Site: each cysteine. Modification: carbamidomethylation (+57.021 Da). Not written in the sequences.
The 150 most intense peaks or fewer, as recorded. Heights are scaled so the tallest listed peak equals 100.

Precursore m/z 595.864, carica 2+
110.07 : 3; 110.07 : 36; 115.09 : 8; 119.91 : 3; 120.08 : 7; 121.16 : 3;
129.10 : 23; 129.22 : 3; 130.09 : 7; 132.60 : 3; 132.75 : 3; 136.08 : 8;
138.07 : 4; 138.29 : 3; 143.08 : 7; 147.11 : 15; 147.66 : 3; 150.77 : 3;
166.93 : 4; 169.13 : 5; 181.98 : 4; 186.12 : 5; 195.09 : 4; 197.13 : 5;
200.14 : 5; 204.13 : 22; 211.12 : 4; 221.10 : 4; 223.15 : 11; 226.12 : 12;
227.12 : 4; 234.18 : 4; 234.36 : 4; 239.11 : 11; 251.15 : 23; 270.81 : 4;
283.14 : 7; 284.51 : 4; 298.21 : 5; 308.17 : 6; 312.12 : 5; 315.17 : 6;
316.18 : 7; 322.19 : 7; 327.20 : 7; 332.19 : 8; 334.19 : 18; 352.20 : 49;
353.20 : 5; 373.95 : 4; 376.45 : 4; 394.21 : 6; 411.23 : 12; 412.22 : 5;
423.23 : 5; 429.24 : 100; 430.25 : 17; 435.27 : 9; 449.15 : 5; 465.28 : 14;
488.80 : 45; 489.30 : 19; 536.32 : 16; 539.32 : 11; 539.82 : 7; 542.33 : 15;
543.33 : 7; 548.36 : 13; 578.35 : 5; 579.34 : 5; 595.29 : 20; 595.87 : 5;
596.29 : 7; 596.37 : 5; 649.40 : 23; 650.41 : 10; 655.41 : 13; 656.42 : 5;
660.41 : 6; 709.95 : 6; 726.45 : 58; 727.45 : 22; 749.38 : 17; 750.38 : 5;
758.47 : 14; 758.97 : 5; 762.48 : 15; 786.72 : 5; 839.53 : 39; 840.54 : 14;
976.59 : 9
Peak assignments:
- 110.07: immonium H
- 129.10: y1-H2O
- 130.09: y1-NH3
- 147.11: y1
- 186.12: y2-H2O
- 197.13: b2-H2O
- 204.13: y2
- 211.12: internal TH-CO
- 221.10: internal TH-H2O
- 223.15: internal HL-CO
- 226.12: internal PQ
- 227.12: internal PQ M+1
- 239.11: internal TH
- 251.15: internal HL
- 283.14: internal PQG
- 298.21: internal LAL
- 315.17: y3-NH3
- 322.19: internal HLA
- 332.19: y3
- 334.19: b3-H2O
- 352.20: b3
- 353.20: b3 M+1
- 411.23: y4-H2O
- 412.22: y4-NH3
- 423.23: internal THLA
- 429.24: y4
- 430.25: y4 M+1
- 435.27: internal HLAL
- 465.28: b4
- 488.80: y9^2+
- 489.30: y9^2+ M+1
- 536.32: b5
- 539.32: y10^2+
- 539.82: y10^2+ M+1
- 542.33: y5
- 543.33: y5 M+1
- 595.87: prec^2+
- 596.37: prec^2+ M+1
- 649.40: b6
- 650.41: b6 M+1
- 655.41: y6
- 656.42: y6 M+1
- 726.45: y7
- 727.45: y7 M+1
- 762.48: b7
- 839.53: y8
- 840.54: y8 M+1
- 976.59: y9
Proposed peptide: ITHLALLPQGK [0.99]
PTMs: none
Molecular formula: C55H95N15O14
Theoretical neutral mass: 1189.7183 Da
Matched intensity: 76%
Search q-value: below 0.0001
Source protein: Succinate dehydrogenase/fumarate reductase iron-sulfur subunit (Fjoh_3326, A5FEM2)
Protein positions: 182-192
Order not shown by the fragments: none

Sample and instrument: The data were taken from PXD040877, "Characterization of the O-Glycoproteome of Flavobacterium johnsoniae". The biological material was derived from Flavobacterium johnsoniae UW101. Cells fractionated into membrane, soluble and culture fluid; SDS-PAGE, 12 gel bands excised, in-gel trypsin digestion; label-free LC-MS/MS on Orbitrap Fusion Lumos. Conditions of this sample: strain: UW101; extract: SDS-PAGE gel bands, trypsin digest. The proteins had been digested by trypsin. Mass spectrometer: Orbitrap Fusion Lumos.